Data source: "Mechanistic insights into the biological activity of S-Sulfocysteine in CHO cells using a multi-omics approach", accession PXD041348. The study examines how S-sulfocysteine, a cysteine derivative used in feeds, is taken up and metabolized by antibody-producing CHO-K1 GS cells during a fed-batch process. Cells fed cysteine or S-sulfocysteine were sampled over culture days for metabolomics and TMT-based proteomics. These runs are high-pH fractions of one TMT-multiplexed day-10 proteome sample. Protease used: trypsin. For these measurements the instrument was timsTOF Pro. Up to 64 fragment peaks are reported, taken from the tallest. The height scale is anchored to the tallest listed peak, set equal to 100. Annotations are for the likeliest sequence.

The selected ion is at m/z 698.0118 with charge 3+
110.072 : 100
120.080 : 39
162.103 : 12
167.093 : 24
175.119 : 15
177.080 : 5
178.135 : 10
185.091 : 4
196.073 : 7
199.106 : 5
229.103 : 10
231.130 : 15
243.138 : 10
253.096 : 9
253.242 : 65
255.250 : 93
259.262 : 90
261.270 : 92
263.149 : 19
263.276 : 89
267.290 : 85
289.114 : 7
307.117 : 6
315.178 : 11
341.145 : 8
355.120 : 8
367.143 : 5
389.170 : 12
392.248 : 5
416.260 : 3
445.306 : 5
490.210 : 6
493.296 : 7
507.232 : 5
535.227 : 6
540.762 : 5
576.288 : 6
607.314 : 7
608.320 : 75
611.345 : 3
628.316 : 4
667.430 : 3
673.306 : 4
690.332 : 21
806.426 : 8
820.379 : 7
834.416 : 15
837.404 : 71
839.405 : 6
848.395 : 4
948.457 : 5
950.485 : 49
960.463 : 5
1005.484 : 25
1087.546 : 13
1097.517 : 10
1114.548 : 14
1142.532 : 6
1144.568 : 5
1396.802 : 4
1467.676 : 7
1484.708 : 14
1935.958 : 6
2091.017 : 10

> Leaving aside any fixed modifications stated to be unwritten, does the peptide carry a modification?
Yes, the following: a TMTpro tag on the N-terminus and carbamidomethylation on C12.

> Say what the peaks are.
175.12  y1
416.26  y3
576.29  y4
690.33  y5
837.40  y6
950.49  y7
1087.55  y8
1144.57  y9
1484.71  y12
392.25  b1
493.30  b2
608.32  b3
834.42  b5
948.46  b6
1005.48  b7
1142.53  b8
628.32  b9^2
673.31  y5-NH3
820.38  y6-NH3
1467.68  y12-NH3
806.43  a5
1114.55  a8
341.15  int. PEN
535.23  int. PENGH
110.07  imm H
120.08  imm F

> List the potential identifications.
[+304.2071]-STDPENGHIFNC[+57.0215]IQR (99%)

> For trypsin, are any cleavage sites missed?
It has none.

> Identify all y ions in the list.
y1, y3, y4, y5, y6, y7, y8, y9 and y12.